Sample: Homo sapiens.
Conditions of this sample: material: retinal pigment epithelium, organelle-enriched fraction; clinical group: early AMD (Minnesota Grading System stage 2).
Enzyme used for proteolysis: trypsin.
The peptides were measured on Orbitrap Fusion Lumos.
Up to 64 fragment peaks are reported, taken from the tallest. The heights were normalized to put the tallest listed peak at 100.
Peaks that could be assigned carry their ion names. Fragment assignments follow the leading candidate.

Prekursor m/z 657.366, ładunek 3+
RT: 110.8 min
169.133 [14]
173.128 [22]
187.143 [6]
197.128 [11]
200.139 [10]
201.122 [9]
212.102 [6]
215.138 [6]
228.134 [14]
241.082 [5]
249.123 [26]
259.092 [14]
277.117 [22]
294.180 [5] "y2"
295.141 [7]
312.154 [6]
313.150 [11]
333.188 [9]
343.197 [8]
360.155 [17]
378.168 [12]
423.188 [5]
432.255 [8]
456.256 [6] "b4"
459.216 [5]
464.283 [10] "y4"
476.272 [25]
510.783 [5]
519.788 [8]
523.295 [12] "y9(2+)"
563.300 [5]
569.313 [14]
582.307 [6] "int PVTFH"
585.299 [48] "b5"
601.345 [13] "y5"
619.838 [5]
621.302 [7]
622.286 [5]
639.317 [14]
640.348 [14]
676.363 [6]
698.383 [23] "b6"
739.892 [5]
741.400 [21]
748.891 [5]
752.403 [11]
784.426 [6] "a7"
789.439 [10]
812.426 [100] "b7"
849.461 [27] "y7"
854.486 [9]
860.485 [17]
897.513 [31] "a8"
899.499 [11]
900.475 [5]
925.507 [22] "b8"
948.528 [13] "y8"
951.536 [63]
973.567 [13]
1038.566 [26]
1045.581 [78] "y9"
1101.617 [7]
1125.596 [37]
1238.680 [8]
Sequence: RAEVEINIPVTFHGLFK
Estimated probability: 0.99
Modified residues: none; Explained intensity: 40%; Organism: Homo sapiens; Order not fixed by the main ion series: R1-V4, T11-F12, G14-L15, F16-K17